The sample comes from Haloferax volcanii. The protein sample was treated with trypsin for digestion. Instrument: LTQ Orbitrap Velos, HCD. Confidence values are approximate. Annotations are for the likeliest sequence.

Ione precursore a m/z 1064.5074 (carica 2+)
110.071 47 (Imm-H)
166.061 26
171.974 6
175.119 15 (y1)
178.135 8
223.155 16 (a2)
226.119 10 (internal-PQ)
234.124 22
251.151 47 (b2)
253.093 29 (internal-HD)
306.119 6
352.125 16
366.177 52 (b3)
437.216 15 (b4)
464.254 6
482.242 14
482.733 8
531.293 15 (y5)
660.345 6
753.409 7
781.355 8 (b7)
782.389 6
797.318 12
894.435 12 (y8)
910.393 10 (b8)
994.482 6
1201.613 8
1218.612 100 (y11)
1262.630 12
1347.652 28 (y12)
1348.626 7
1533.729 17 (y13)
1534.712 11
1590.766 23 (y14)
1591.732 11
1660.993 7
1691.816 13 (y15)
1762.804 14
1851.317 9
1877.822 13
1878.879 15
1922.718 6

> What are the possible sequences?
IHDATGWEPQVSFEAGVER 99%

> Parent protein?
NAD-dependent epimerase/dehydratase family protein (JK351_11940, A0A8T5C4A5), residues 280 to 298.